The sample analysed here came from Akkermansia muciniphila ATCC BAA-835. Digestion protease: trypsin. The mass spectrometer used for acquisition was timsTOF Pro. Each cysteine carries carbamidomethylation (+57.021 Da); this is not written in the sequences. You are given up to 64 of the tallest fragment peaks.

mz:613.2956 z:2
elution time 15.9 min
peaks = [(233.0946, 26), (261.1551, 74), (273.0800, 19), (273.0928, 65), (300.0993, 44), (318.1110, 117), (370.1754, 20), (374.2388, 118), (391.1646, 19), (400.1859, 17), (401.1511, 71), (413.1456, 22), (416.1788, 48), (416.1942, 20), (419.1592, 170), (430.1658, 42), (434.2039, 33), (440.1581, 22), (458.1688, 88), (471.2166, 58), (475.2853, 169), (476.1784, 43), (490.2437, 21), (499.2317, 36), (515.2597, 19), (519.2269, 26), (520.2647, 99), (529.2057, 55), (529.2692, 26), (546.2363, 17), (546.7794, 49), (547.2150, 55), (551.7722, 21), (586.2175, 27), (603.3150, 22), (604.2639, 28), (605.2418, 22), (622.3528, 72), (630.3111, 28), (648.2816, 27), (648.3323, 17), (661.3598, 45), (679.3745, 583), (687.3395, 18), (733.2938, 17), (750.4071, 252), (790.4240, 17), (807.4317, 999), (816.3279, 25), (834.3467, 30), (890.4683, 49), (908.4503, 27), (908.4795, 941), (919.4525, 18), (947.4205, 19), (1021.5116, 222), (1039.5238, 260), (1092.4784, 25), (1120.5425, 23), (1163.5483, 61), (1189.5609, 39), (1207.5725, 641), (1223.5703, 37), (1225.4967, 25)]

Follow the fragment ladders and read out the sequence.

Precursor: m/z 613.2956; charge: 2+; neutral mass: 1224.577 Da.

y series, C-terminal end first, starting from the mass of water plus a proton (19.018):
y? 261.1551: +242.1373 = maybe E + L/I, or K + N; order not shown
y? 374.2388: +113.0837 = L/I
y? 475.2853: +101.0465 = T
y? 622.3528: +147.0675 = F
y? 679.3745: +57.0217 = G
y? 750.4071: +71.0326 = A
y? 807.4317: +57.0246 = G
y? 908.4795: +101.0478 = T
y? 1039.5238: +131.0443 = M
Delta mass, final y ion to intact peptide (MH+): 186.06 = maybe W, or A + D, or E + G; order not shown

b series, read from the N-terminus, beginning at a proton (1.007):
b? 318.1110: +317.1037 = maybe M + W; order not shown
b? 419.1592: +101.0482 = T
b? 476.1784: +57.0192 = G
b? 547.2150: +71.0366 = A

These steps get as far as (186.06 Da)MTGAGFTL(242.1373 Da), leaving the gaps open. Each L may be isoleucine.

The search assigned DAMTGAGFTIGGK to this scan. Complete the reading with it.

DA weighs 186.064, for the gap of 186.06.
GGK weighs 242.138, for the gap of 242.1373.
The whole peptide comes to 1224.581 Da, against 1224.577 measured.

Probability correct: 99%
Interpreted peaks: 233.0946 internal-MT; 261.1551 y3; 300.0993 b3-H2O; 318.1110 b3; 374.2388 y4; 391.1646 a4; 401.1511 b4-H2O; 419.1592 b4; 458.1688 b5-H2O; 475.2853 y5; 476.1784 b5; 520.2647 y11++; 529.2057 b6-H2O; 546.7794 y12-H2O++; 547.2150 b6; 622.3528 y6; 661.3598 y7-H2O; 679.3745 y7; 733.2938 b8-H2O; 750.4071 y8; 807.4317 y9; 834.3467 b9-H2O; 890.4683 y10-H2O; 908.4795 y10; 947.4205 b10-H2O; 1021.5116 y11-H2O; 1039.5238 y11